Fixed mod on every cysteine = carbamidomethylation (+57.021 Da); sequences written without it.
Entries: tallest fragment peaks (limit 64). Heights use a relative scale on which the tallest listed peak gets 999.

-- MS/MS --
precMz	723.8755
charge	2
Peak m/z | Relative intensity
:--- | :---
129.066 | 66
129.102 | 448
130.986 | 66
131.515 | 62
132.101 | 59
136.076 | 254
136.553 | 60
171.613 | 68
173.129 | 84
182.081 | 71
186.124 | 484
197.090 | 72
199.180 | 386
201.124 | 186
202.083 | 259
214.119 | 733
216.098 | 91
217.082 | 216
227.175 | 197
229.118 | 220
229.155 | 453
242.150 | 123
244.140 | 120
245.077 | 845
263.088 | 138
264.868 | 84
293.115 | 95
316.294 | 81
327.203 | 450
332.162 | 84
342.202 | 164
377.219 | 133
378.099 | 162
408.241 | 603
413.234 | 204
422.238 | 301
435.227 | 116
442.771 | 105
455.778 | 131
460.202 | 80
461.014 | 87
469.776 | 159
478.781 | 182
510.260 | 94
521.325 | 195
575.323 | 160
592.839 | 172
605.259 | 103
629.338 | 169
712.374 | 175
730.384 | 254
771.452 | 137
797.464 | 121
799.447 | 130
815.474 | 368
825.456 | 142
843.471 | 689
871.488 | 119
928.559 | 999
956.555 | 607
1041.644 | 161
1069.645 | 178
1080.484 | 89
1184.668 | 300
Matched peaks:
244.140	b2+
245.077	y2-H2O+
263.088	y2+
342.202	internal-LLD
413.234	b7-H2O++
422.238	b7++
469.776	b8-H2O++
478.781	b8++
592.839	b10++
629.338	b5+
712.374	b6-H2O+
730.384	b6+
815.474	a7+
825.456	b7-H2O+
843.471	b7+
928.559	a8+
956.555	b8+
1041.644	a9+
1069.645	b9+
1184.668	b10+
Matches:
1) SRKQETILLDED [99%]
Mods: none
Precursor mass error: +0.2 ppm
Intensity explained: 44%
Termini: one end was not made by the enzyme

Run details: The sample material stems from Caenorhabditis elegans. Conditions of this sample: strain: syp-4::ha(ie29); gfp::cosa-1(meIs8); genotype: HA-tagged SYP-4, GFP-tagged COSA-1; material: meiotic nuclei from germline; time: young adult (48 hours after L1); medium: peptone-enriched nematode growth medium with E. coli OP50; treatment: bait: anti-HA antibody (SYP-4::HA); extract: anti-HA immunoprecipitation, in-gel digestion. The proteins were cleaved with chymotrypsin.